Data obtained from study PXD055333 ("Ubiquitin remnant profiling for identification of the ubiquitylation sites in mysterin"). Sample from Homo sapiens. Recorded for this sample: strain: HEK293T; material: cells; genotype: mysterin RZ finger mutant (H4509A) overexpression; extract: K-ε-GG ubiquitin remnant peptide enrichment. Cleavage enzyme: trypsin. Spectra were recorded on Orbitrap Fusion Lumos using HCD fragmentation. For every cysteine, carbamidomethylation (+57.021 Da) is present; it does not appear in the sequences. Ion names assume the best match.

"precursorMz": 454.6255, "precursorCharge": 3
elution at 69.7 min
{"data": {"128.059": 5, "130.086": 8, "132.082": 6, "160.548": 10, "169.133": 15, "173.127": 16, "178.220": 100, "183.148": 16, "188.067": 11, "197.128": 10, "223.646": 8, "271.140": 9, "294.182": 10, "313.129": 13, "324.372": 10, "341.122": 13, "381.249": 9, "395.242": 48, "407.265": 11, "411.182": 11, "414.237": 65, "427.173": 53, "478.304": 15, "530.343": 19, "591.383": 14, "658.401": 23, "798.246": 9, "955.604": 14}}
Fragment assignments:
530.34 y3 +LK[GG]R
658.40 y4 +Q
955.60 y7 +LAI
478.30 y7++
407.27 b4
591.38 b6 +LA
183.15 a2
294.18 int PPV
381.25 int PVLA
Assignment: LPPVLAIQLK[GG]R
Match confidence: 90%
PTMs: a diglycine remnant of ubiquitin on K10
Theoretical neutral mass: 1360.8555 Da
Error: -0.6 ppm
Share of listed intensity explained: 24%
Protein's organism: Homo sapiens
Observed mass: 1360.855 Da
Order not fixed by the main ion series: L1-V4, L5-A6, L9-R11